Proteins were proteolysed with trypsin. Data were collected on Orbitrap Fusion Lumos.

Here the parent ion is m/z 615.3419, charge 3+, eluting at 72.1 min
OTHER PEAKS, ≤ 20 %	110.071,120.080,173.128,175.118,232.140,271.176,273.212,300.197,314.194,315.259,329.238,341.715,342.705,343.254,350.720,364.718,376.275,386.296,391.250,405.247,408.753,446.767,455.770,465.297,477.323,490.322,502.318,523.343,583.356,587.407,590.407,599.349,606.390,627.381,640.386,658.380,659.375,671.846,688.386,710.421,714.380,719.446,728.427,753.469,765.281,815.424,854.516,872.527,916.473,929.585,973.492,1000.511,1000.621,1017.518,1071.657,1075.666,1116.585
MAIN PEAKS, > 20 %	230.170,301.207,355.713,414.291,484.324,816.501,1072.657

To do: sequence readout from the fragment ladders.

Since the precursor at m/z 615.3419 has charge 3+, its neutral mass is 1843.004 Da.

y series, C-terminal residue first, counted from water plus a proton (19.018):
y1 175.118: +156.100 = R
y ion 484.324: +309.206 = a gap of unknown composition
y ion 599.349: +115.025 = D
y ion 714.380: +115.031 = D
y ion 815.424: +101.044 = T
y ion 916.473: +101.049 = T
y ion 1017.518: +101.045 = T
y ion 1116.585: +99.067 = V
Delta mass, final y ion to intact peptide (MH+): 727.43 = a gap of unknown composition

Stepping through the b ions from the N-terminus, beginning from a proton (1.007):
b1 343.254: +342.247 = L/I with the terminal +229.16
b2 490.322: +147.068 = F
b3 627.381: +137.059 = H
b4 728.427: +101.046 = T

Sequence with mass gaps: [TMT6plex]-LFHTVTTTDD[gap 309.206]R. Read L as L or I.

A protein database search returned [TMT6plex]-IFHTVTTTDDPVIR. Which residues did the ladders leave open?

- PVI: calculated 309.205, observed 309.206
Its calculated mass is 1843.004 Da, and the precursor gives 1843.004.

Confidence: very high
Fragment annotation:
175.12: y1
484.32: y4
599.35: y5
714.38: y6
815.42: y7
916.47: y8
1017.52: y9
1116.59: y10
343.25: b1
490.32: b2
627.38: b3
314.19: b3^2+
728.43: b4
364.72: b4^2+
271.18: y2-NH3
710.42: b4-H2O
355.71: b4-H2O^2+
405.25: b5-H2O^2+
455.77: b6-H2O^2+
671.85: b10-H2O^2+
315.26: a1
110.07: imm. H
120.08: imm. F
230.17: intact tag